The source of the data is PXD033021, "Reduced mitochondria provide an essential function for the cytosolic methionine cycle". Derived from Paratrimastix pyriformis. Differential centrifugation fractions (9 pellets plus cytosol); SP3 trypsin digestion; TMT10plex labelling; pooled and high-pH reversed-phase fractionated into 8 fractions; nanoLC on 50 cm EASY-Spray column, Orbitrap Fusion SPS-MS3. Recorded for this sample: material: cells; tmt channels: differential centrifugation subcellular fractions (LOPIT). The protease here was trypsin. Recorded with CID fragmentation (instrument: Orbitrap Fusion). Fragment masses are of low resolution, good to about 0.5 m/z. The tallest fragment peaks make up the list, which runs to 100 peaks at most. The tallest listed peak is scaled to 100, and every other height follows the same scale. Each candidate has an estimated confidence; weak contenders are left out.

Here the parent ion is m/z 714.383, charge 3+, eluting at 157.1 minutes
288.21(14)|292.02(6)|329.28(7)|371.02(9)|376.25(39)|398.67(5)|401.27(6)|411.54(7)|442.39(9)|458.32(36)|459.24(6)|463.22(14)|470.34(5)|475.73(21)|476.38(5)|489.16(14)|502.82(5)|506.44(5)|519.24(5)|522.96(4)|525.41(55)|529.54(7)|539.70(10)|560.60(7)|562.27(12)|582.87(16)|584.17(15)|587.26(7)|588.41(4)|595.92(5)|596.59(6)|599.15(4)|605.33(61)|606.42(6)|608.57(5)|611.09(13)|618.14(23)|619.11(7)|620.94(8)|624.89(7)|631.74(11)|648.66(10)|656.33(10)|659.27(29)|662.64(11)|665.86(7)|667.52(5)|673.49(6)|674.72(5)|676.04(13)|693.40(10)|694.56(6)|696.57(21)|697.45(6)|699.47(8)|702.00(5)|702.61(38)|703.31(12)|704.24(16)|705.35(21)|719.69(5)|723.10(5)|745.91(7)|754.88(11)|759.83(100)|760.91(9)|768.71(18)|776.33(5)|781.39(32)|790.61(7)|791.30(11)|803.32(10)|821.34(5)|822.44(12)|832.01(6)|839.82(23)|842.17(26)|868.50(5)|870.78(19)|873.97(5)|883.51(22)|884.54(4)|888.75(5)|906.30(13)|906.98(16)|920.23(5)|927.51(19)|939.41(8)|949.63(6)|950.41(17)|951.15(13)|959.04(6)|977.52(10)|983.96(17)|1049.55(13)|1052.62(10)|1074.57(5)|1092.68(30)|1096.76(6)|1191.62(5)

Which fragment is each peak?
288.21 = y2, 401.27 = y3, 458.32 = y4, 605.33 = y5, 704.24 = y6, 791.30 = y7, 906.30 = y8, 977.52 = y9, 489.16 = y9++, 1092.68 = y10, 1191.62 = y11, 906.98 = y16++, 329.28 = b1, 442.39 = b2, 659.27 = b4, 822.44 = b5, 950.41 = b6, 1049.55 = b7, 525.41 = b7++, 582.87 = b8++, 618.14 = b9++, 676.04 = b10++, 768.71 = b12++, 870.78 = b14++, 927.51 = b15++, 983.96 = b16++, 759.83 = b12-H2O++, 459.24 = y4 isotope, 606.42 = y5 isotope

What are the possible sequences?
- [TMT6plex]-VIGC[Carbamidomethyl]YQVDADSVFGLLR: 99%

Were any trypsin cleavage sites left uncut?
Zero.

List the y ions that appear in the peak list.
y2, y3, y4, y5, y6, y7, y8, y9, y10, y11 and y16.